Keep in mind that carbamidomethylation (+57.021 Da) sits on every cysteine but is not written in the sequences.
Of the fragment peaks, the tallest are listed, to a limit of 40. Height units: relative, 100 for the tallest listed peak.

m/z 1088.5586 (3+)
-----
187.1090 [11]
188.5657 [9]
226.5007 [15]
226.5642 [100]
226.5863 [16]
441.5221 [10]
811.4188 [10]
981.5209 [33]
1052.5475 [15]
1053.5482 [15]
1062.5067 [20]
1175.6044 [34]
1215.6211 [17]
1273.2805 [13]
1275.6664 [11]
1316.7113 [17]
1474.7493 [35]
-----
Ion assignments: 187.1090 = int(VS), 811.4188 = y7, 981.5209 = y9, 1052.5475 = y10, 1053.5482 = y10 iso1, 1062.5067 = b9, 1175.6044 = b10, 1215.6211 = y11, 1474.7493 = y14
Peptide: GIIKYNDEEIVSSDIIGTTYAGIYDATLTK
Probability correct: 60%
Other possibilities: anything else, probability 40%
Precursor neutral mass: 3262.654 Da

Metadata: Sample origin: Fervidobacterium gondwanense DSM 13020. Conditions of this sample: strain: DSM 13020; genome: CP126501. Proteolytic enzyme: trypsin. Mass spectrometer used: Orbitrap Exploris 480.